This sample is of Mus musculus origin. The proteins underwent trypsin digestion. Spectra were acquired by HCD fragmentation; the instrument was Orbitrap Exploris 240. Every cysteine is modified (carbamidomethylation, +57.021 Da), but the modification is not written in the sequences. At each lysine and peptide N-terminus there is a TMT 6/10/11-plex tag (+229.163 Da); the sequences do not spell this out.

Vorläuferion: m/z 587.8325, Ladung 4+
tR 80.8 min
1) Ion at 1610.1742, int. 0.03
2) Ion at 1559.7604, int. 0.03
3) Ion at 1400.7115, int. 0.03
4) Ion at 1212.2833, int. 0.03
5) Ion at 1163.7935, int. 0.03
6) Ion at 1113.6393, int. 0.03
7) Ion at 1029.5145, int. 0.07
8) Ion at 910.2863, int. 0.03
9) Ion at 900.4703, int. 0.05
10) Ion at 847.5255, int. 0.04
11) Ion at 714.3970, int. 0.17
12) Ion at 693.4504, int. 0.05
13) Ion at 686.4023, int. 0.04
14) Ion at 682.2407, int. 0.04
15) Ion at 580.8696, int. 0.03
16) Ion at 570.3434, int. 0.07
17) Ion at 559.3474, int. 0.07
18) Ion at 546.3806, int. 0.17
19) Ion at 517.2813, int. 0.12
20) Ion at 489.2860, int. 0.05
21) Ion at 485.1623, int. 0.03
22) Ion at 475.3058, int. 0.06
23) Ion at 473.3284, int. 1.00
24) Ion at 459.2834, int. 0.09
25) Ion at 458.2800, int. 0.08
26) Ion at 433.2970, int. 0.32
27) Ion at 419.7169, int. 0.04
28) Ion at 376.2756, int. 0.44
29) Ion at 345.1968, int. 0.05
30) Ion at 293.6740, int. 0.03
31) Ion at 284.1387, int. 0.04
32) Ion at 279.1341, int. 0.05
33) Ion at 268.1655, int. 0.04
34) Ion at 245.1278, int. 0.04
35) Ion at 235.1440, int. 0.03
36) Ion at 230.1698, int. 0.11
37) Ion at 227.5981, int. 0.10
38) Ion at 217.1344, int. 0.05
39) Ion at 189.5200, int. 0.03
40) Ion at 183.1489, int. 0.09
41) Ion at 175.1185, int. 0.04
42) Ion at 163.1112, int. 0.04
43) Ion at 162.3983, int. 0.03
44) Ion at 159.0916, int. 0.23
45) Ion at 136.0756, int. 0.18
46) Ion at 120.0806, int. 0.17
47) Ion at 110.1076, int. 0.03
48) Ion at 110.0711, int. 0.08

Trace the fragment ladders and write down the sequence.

In neutral form, the 4+ precursor at m/z 587.8325 has a mass of 2347.301 Da.

y ladder from the C-terminus, baseline water + proton = 19.018:
y1 376.2756: +357.2578 = K(+229.16)
y2 433.2970: +57.0214 = G
y3 546.3806: +113.0836 = L/I
y4 693.4504: +147.0698 = F
y6 847.5255: +154.0751 = a gap that may be G + P (this step gives no order)
Between the last y ion and the whole peptide (MH+): 1500.78 = an unresolved gap

We read the b series from the N-terminus, starting from a proton (1.007):
b1 345.1968: +344.1895 = D with the terminal +229.16
b2 458.2800: +113.0832 = L/I
b4 714.3970: +256.1170 = maybe Q + Q
b5 900.4703: +186.0733 = W
b6 1029.5145: +129.0442 = E

b 1029.5145 plus y 847.5255 differs from the neutral mass plus two protons by 472.28 = a gap that may be D + K(+229.16) (this step gives no order)

Putting the steps together: DL{256.1170}WE{472.28}{154.0751}FLGK. This is not a full sequence. Mass does not tell L from I, so L stands for either.

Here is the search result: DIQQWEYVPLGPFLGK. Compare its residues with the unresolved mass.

QQ accounts for the 256.1170 gap (calc. 256.117).
YVPL accounts for the 472.28 gap (calc. 472.269).
GP accounts for the 154.0751 gap (calc. 154.074).
Total: 2347.298 Da calculated, 2347.301 Da from the precursor.

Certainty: 0.99
Fragment annotation: y1 +K 376.28, y2 +G 433.30, y3 +L 546.38, y4 +F 693.45, y6 +GP 847.53, b1 +D 345.20, b2 +I 458.28, b4 +QQ 714.40, b5 +W 900.47, b6 +E 1029.51, a4 686.40, int(PF-CO) 217.13, int(PF) 245.13, int(PLG) 268.17, imm F 120.08, imm Y 136.08, imm W 159.09, intact tag 230.17